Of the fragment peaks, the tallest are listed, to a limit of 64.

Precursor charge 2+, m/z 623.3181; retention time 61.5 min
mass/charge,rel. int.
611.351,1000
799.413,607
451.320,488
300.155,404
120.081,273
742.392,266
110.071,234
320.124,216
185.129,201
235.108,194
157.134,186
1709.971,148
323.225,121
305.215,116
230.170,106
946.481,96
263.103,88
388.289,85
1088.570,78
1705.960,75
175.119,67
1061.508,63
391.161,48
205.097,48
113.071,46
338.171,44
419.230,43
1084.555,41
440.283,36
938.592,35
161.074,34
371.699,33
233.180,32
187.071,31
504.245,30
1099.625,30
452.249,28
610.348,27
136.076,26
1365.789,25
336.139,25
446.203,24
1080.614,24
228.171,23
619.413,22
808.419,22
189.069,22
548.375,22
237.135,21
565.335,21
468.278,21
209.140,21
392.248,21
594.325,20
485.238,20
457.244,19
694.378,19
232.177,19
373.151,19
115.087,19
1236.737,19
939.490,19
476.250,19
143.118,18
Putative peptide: IADFGMC[+57.0215]K[+304.2071] (0.65) or LADFGMC[+57.0215]K[+304.2071] (0.30)
Observed mass: 1244.622 Da
Identified fragments (first sequence): {"120.081": "imm(F)", "157.134": "a2", "161.074": "int(GM-CO)", "185.129": "b2", "187.071": "int(AD)", "189.069": "int(GM)", "205.097": "int(FG)", "235.108": "int(DF-CO)", "263.103": "int(DF)", "300.155": "b3", "305.215": "intact tag", "320.124": "int(DFG)", "336.139": "int(FGM)", "391.161": "int(ADFG)", "451.320": "y1", "476.250": "a5", "504.245": "b5", "594.325": "y2-NH3", "611.351": "y2", "742.392": "y3", "799.413": "y4", "946.481": "y5", "1061.508": "y6"}

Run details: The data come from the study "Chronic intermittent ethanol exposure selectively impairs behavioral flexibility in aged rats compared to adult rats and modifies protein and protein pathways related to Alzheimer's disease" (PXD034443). The analysed material came from Rattus norvegicus. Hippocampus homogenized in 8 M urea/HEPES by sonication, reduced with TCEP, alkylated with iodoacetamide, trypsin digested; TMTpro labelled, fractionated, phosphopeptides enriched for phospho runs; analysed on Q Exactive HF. The proteins underwent trypsin digestion. Mass spectrometer: Q Exactive HF.